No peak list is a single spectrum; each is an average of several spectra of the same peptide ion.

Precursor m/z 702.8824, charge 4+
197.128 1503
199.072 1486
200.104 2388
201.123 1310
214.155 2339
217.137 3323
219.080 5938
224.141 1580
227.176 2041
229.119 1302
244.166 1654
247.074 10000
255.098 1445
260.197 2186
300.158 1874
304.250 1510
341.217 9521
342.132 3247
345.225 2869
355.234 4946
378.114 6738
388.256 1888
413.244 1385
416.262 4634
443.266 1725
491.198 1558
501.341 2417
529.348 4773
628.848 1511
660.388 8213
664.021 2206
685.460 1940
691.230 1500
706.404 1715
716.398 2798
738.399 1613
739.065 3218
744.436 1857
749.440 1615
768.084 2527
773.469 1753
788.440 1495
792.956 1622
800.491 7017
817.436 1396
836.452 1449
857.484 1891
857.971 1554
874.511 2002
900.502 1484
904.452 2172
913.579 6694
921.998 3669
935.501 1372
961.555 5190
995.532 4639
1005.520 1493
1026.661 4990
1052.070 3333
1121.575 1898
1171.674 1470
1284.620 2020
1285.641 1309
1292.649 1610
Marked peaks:
- 345.225: y_3 +GIR
- 416.262: y_4 +A
- 529.348: y_5 +L
- 660.388: y_6 +M
- 773.469: y_7 +L
- 874.511: y_8 +T
- 961.555: y_9 +S
- 1171.674: y_11 +PL
- 857.484: y_8-NH3
- 197.128: a_2
Candidates, best first: {"Q[-17.0265]LLPIYDKPM[+15.9949]IYYPLSTLMLAGIR": 0.90}
PTMs: cyclisation to pyroglutamate on Q1 and oxidation on M10
Calculated monoisotopic mass: 2807.5006 Da
Cleavages seen: 8 of 23
Protein: Glucose-1-phosphate thymidylyltransferase 1 (rfbA, P37744)
Location: 27-50
Organism: Escherichia coli
Stretches of unproven order: Q1-Y13, P14-L15, G22-R24

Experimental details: Taxonomy: Escherichia coli. The spectra were recorded with HCD fragmentation.